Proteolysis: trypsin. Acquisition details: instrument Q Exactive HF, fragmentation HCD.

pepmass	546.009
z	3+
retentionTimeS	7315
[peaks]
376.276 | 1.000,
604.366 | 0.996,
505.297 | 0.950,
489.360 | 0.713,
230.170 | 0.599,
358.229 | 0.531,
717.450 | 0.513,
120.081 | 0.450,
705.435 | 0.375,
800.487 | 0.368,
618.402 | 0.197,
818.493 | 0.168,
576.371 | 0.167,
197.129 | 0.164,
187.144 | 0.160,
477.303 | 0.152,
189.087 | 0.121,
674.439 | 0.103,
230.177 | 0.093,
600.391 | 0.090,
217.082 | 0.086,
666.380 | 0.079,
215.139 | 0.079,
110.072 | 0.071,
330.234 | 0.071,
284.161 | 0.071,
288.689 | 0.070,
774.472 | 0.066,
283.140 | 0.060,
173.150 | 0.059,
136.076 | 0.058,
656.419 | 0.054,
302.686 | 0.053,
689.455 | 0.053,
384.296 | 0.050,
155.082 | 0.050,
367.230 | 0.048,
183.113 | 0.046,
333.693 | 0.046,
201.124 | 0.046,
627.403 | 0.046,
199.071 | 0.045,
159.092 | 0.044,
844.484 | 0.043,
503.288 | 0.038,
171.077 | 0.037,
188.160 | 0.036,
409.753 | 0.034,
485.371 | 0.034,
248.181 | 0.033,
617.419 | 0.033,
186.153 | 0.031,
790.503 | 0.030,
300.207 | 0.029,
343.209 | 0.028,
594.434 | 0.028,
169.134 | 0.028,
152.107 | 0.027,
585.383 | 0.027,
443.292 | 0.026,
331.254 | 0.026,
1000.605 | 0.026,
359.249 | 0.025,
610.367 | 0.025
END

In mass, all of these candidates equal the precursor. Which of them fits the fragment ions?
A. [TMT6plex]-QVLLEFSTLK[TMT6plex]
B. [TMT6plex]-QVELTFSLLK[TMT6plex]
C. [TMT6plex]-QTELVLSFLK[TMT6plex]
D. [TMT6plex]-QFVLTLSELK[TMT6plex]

The peptide is [TMT6plex]-QFVLTLSELK[TMT6plex] (D).

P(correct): 99%
What each peak is: Imm-F = 120.08; internal LS-H2O = 183.11; internal LT-CO = 187.14; internal SE-CO = 189.09; internal LT-H2O = 197.13; internal SE-H2O = 199.07; internal LS = 201.12; internal LT = 215.14; internal SE = 217.08; whole tag = 230.17; a(1) = 330.23; b(1) = 358.23; y(1)-NH3 = 359.25; y(1) = 376.28; a(2) = 477.30; y(2) = 489.36; b(2) = 505.30; a(3) = 576.37; y(3)-H2O = 600.39; b(3) = 604.37; y(3) = 618.40; a(4) = 689.46; y(4) = 705.44; b(4) = 717.45; a(5) = 790.50; b(5)-H2O = 800.49; b(5) = 818.49; b(7)-H2O = 1000.61